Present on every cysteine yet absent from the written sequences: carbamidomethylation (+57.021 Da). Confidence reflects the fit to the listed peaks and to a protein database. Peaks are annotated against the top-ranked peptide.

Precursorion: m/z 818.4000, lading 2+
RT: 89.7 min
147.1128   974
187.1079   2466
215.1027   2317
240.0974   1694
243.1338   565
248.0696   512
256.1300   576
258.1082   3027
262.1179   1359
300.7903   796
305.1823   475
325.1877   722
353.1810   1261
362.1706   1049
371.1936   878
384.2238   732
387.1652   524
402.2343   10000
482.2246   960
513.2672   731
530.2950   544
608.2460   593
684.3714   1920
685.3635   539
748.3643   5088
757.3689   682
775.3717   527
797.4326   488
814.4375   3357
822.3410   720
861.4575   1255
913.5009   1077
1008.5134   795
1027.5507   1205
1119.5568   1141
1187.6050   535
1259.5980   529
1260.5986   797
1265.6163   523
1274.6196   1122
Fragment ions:
- 147.11: y1
- 187.11: a2
- 215.10: b2
- 248.07: internal SC
- 256.13: internal PGT
- 305.18: y3
- 362.17: b3
- 384.22: y4-H2O
- 402.23: y4
- 513.27: y5-NH3
- 530.30: y5
- 814.44: y8
- 822.34: b7
- 913.50: y9
- 1027.55: y10
- 1274.62: y12
Potential peptides: {"DVFSCNVGNLQPGTK": 0.90}
Modifications: only the fixed ones; Precursor error: +8.1 ppm; Matched intensity: 51%; Bond coverage: 9 of 14; Measured neutral mass: 1634.785 Da
Probably mixed in: EQIEQFIPQM(+15.99)TAGK, 2+, precursor 818.40. Ions: b2 258.11, b3 371.19, y7 748.36, y9 1008.51, b10 1260.60, y11 1265.62

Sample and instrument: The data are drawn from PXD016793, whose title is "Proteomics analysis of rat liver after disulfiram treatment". Sample from Rattus norvegicus. Recorded for this sample: strain: Sprague-Dawley; material: liver; treatment: none (standard diet alone); dose: 0 mg/kg body weight; medium: standard diet; time: 12 weeks. Proteolysis: trypsin. MS/MS on Q Exactive, fragmentation by HCD.